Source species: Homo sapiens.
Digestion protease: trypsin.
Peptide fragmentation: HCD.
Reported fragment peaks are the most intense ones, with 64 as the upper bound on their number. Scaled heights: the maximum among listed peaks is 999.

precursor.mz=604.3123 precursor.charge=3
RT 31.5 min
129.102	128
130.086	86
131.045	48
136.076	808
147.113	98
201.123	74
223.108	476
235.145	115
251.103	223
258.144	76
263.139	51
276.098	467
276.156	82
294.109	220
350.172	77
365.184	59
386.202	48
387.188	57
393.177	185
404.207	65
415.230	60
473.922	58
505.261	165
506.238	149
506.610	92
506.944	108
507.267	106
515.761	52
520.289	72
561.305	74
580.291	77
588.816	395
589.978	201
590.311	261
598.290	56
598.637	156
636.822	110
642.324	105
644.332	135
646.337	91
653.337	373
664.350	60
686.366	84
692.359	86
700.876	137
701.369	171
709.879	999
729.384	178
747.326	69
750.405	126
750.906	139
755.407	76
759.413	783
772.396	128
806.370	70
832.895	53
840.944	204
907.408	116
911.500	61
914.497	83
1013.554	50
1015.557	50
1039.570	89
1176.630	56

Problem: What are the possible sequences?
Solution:
1. [Carbamyl]-SYVLEHQRIHTQEK, 99%

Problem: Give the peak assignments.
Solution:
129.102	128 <y1-18>
130.086	86 <y1-17>
131.045	48 <b1>
136.076	808 <imm(Y)>
147.113	98 <y1>
201.123	74 <unknown>
223.108	476 <unknown>
235.145	115 <internal-YV-28>
251.103	223 <unknown>
258.144	76 <y2-18>
263.139	51 <internal-YV>
276.098	467 <b2-18>
276.156	82 <y2>
294.109	220 <b2>
350.172	77 <unknown>
365.184	59 <a3>
386.202	48 <y3-18>
387.188	57 <y3-17>
393.177	185 <b3>
404.207	65 <unknown>
415.230	60 <unknown>
473.922	58 <unknown>
505.261	165 <y4>
506.238	149 <unknown>
506.610	92 <y12(3+)>
506.944	108 <y12(3+) 13C>
507.267	106 <unknown>
515.761	52 <unknown>
520.289	72 <y8(2+)>
561.305	74 <unknown>
580.291	77 <unknown>
588.816	395 <y9(2+)>
589.978	201 <unknown>
590.311	261 <unknown>
598.290	56 <unknown>
598.637	156 <p-17(3+)>
636.822	110 <unknown>
642.324	105 <y5>
644.332	135 <y10-18(2+)>
646.337	91 <unknown>
653.337	373 <y10(2+)>
664.350	60 <unknown>
686.366	84 <unknown>
692.359	86 <unknown>
700.876	137 <y11-18(2+)>
701.369	171 <y11-17(2+)>
709.879	999 <y11(2+)>
729.384	178 <unknown>
747.326	69 <unknown>
750.405	126 <y12-18(2+)>
750.906	139 <y12-17(2+)>
755.407	76 <y6>
759.413	783 <y12(2+)>
772.396	128 <unknown>
806.370	70 <unknown>
832.895	53 <unknown>
840.944	204 <y13(2+)>
907.408	116 <unknown>
911.500	61 <y7>
914.497	83 <unknown>
1013.554	50 <unknown>
1015.557	50 <unknown>
1039.570	89 <y8>
1176.630	56 <y9>